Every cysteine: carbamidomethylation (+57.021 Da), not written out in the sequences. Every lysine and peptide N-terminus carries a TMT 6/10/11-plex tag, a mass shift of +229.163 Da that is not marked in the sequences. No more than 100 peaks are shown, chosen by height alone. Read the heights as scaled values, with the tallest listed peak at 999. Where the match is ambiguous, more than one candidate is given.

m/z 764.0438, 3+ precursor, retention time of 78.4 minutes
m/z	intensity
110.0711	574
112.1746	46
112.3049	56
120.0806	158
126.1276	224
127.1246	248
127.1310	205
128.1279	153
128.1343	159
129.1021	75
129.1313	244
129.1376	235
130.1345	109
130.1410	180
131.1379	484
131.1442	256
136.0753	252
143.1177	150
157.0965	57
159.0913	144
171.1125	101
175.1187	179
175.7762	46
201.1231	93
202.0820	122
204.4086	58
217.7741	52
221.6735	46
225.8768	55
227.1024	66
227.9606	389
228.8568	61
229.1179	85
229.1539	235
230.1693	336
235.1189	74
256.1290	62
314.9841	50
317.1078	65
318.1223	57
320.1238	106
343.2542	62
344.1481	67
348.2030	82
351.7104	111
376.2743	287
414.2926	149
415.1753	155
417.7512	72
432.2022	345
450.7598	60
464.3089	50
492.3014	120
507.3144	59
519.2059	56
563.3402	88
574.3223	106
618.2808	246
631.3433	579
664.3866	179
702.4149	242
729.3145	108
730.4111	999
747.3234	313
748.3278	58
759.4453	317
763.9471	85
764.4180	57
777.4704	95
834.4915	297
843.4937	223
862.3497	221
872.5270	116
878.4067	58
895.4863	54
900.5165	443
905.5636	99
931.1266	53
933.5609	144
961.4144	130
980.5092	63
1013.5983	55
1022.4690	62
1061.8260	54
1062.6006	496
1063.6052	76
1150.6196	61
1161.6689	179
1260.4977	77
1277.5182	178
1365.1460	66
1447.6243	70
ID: IACGVIGINSDVDEWPCR, firm
Modifications: only the fixed ones
Bond coverage: 14 of 17
From protein: Isoform 2 of Extracellular superoxide dismutase [Cu-Zn] (Sod3, Q7JR71-2)
Position in protein: 173-190
Species: Drosophila melanogaster
Order taken from the database: N9-D11, P16-C17
Labelled peaks: [(126.13, "tag reporter"), (127.12, "tag reporter"), (127.13, "tag reporter"), (128.13, "tag reporter"), (128.13, "tag reporter"), (129.10, "internal GV-28"), (129.13, "tag reporter"), (129.14, "tag reporter"), (130.13, "tag reporter"), (130.14, "tag reporter"), (131.14, "tag reporter"), (131.14, "tag reporter"), (143.12, "internal IG-28"), (157.10, "internal GV"), (159.09, "immonium W"), (171.11, "internal IG"), (175.12, "y1"), (202.08, "internal NS"), (230.17, "intact tag"), (317.11, "internal NSD"), (318.12, "y2-17"), (343.25, "b1"), (414.29, "b2"), (415.18, "y3-17"), (432.20, "y3"), (574.32, "b3"), (618.28, "y4"), (631.34, "b4"), (702.41, "a5"), (729.31, "y5-18"), (730.41, "b5"), (747.32, "y5"), (748.33, "y5 13C"), (843.49, "b6"), (862.35, "y6"), (872.53, "a7"), (900.52, "b7"), (961.41, "y7"), (1013.60, "b8"), (1260.50, "y10-17"), (1277.52, "y10"), (1447.62, "y12")]

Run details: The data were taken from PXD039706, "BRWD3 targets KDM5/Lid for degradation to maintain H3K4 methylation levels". Source species: Drosophila melanogaster. Sample details: material: embryos; time: 18-24 h after egg laying; extract: anti-HA immunoprecipitation; mixed conditions: BRWD3-HA IP and Oregon-R control IP, 3 replicates each. Peptides were produced with trypsin as the protease. The peptide ions were fragmented by HCD; the mass spectrometer was Orbitrap Fusion.